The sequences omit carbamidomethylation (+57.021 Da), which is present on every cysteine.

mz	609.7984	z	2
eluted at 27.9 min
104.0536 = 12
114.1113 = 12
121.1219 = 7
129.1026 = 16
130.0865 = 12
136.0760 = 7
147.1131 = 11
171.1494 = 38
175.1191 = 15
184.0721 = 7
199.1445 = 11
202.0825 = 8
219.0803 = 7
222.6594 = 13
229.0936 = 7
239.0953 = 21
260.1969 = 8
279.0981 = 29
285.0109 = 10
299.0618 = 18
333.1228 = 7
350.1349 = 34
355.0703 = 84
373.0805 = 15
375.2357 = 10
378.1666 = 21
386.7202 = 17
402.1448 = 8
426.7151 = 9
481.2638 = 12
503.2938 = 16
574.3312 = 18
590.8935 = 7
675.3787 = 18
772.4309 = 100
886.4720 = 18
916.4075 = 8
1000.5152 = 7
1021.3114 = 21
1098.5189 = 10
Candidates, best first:
  MSNNPTAQSLR (0.99)
Modifications: none
Molecular formula: C48H83N17O18S
Monoisotopic mass: 1217.5823 Da
Precursor mass error: -0.0 ppm
Cleavages seen: 8 of 10
Source protein: Cytosolic carboxypeptidase 1 (AGTPBP1, Q9UPW5)
Protein positions: 938-948
Assignments:
104.0536: M immonium
175.1191: y1
219.0803: b2
333.1228: b3
375.2357: y3
386.7202: y7²⁺
503.2938: y4
574.3312: y5
675.3787: y6
772.4309: y7
886.4720: y8
1000.5152: y9

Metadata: Taxon: Homo sapiens. Sample conditions: material: kidney tissue; method: LC-MS/MS, Q Exactive HF. The peptide ions were fragmented by HCD.